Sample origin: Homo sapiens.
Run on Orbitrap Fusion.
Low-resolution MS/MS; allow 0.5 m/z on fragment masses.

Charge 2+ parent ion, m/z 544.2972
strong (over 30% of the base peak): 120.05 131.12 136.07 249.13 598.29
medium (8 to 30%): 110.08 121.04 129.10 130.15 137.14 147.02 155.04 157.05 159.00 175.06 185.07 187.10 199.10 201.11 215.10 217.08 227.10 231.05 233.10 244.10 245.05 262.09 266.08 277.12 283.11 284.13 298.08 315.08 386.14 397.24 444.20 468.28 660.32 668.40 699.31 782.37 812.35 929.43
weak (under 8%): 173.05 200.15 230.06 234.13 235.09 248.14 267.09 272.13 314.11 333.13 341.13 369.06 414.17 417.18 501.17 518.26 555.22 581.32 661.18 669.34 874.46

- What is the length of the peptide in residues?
  Its length is 10 residues.

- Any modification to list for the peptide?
  Yes, this peptide carries a heavy SILAC label on K10.

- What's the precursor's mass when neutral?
  Result 1086.580 Da; calc: (m/z − 1.00728) × 2.

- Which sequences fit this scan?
  SAFNSIAIEK(+8) - 0.99

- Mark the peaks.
  y1 at 155.04; y2 at 284.13; y3 at 397.24; y4 at 468.28; y5 at 581.32; y6 at 668.40; y7 at 782.37; y8 at 929.43; b2 at 159.00; y2-H2O at 266.08; a2 at 131.12; imm F at 120.05

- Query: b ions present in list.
  b2.

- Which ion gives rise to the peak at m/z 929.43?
  m/z 929.43 corresponds to y8, i.e. the last 8 residues (FNSIAIEK), charge 1+.

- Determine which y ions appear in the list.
  y1, y2, y3, y4, y5, y6, y7 and y8.

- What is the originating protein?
  Oxysterol-binding protein-related protein 6 (OSBPL6, Q9BZF3), residues 391 to 400.